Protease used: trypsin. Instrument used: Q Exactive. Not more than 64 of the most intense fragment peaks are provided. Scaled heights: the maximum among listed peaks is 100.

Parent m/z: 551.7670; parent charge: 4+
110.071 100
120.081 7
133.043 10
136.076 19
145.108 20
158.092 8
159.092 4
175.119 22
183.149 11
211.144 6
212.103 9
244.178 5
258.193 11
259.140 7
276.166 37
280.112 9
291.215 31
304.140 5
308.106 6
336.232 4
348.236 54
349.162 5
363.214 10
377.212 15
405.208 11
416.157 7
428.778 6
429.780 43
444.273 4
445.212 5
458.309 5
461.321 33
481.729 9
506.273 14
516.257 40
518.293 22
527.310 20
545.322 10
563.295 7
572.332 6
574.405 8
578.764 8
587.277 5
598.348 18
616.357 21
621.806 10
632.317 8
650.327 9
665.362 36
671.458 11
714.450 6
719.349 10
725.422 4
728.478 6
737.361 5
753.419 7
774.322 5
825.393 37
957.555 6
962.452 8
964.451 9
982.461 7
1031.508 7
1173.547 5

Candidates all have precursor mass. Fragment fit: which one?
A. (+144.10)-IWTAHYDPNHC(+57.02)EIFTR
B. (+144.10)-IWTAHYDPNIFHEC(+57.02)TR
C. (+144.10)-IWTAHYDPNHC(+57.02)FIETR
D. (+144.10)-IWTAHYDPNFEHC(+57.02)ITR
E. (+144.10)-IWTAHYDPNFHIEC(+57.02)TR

Candidate C. Counting the matched b and y ions gives 17 for A, 15 for B, 19 for C, 15 for D and 15 for E.

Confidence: 0.99
Matched peaks: imm H at 110.071, b7++ at 516.257, y2 at 276.166, y6 at 825.393, y5 at 665.362, y1 at 175.119, y4 at 518.293, b4 at 616.357, b3-H2O at 527.310, tag ion at 145.108, imm Y at 136.076, b4-H2O at 598.348, b5++ at 377.212, y3 at 405.208, b1 at 258.193, b3 at 545.322, imm C(cam) at 133.043, b9++ at 621.806, internal-C(+57.02)F-CO at 280.112, y7++ at 481.729, internal-PN at 212.103, y1-NH3 at 158.092, y7 at 962.452, y9-NH3++ at 578.764, imm F at 120.081, internal-HYD at 416.157, b7 at 1031.508, y2-NH3 at 259.140, b5 at 753.419, internal-C(+57.02)F at 308.106, internal-PNH at 349.162, y9++ at 587.277, y9 at 1173.547, a5 at 725.422, b2 at 444.273, imm W at 159.092